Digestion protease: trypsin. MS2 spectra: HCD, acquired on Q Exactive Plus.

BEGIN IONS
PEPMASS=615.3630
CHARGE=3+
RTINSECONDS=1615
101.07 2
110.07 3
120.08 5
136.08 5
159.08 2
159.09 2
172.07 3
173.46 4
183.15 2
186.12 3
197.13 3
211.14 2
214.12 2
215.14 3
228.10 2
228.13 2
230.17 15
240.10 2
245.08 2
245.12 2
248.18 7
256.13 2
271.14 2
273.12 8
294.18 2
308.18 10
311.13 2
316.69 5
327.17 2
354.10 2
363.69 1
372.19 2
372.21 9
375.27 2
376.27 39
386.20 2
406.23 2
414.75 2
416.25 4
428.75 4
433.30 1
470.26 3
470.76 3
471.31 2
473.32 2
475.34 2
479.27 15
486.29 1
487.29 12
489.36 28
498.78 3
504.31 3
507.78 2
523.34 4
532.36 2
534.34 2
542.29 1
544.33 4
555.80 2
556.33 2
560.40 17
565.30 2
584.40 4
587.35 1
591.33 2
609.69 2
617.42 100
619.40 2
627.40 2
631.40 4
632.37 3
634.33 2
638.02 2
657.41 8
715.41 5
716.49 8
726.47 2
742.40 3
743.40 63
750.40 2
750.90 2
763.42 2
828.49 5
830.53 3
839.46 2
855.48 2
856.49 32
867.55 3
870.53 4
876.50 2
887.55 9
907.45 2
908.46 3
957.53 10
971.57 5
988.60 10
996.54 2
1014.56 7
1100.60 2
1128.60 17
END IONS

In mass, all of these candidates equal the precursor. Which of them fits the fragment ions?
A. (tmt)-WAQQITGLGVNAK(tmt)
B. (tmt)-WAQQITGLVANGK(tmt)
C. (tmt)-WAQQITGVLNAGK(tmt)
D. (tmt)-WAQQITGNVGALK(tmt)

Answer D: (tmt)-WAQQITGNVGALK(tmt).

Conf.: secure
Peaks accounted for: 101.07 is Q immonium, 159.08 is int. TG, 159.09 is W immonium, 172.07 is int. GN, 186.12 is int. NV-CO, 197.13 is int. IT-H2O, 214.12 is int. NV, 215.14 is int. IT, 228.13 is int. VGA, 230.17 is tag ion, 271.14 is int. GNV, 273.12 is int. TGN, 372.19 is int. TGNV, 376.27 is y(1), 386.20 is int. ITGN, 416.25 is b(1), 486.29 is y(8)-NH3 2+, 487.29 is b(2), 489.36 is y(2), 560.40 is y(3), 587.35 is a(3), 609.69 is prec-NH3 3+, 617.42 is y(4), 715.41 is a(4), 716.49 is y(5), 743.40 is b(4), 828.49 is a(5), 830.53 is y(6), 839.46 is b(5)-NH3, 856.49 is b(5), 870.53 is y(7)-NH3, 887.55 is y(7), 957.53 is b(6), 971.57 is y(8)-NH3, 988.60 is y(8), 996.54 is b(7)-H2O, 1014.56 is b(7), 1100.60 is a(8), 1128.60 is b(8)